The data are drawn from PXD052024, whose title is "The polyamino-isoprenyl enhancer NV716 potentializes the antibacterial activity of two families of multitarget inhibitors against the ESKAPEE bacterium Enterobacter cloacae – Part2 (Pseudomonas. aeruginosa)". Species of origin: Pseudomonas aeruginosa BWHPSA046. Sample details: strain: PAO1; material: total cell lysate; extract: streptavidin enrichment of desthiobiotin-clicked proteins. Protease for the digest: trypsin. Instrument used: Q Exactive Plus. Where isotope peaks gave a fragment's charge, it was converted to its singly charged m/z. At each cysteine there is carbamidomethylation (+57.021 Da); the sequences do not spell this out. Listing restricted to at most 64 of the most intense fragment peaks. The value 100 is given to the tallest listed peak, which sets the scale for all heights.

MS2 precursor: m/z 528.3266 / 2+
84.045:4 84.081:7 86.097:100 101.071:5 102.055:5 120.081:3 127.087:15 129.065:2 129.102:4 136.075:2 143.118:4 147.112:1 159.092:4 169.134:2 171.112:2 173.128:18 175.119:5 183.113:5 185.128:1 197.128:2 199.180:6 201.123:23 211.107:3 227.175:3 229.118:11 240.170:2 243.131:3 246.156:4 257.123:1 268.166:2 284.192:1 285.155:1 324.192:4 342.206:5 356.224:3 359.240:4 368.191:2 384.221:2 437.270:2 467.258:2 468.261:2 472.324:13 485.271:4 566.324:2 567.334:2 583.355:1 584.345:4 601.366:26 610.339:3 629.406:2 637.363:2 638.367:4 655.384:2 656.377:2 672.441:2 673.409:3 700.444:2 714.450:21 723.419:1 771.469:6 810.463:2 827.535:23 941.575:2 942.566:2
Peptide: EVLLELLAR 0.99
Modified residues: none; Monoisotopic mass: 1054.6386 Da; Precursor error: +0.0 ppm; Intensity explained: 66%; Bonds covered: 7 of 8; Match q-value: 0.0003; Neutral mass: 1054.639 Da; Residues whose order the peaks leave open: E1-V2
Matched peaks: 175.119: y1, 246.156: y2, 359.240: y3, 472.324: y4, 601.366: y5, 714.450: y6, 827.535: y7, 229.118: b2, 342.206: b3, 583.355: y5-H2O, 584.345: y5-NH3, 211.107: b2-H2O, 324.192: b3-H2O, 566.324: b5-H2O, 102.055: a1, 201.123: a2, 185.128: int LA, 199.180: int LL-CO, 227.175: int LL, 84.045: imm E-H2O, 86.097: imm L/I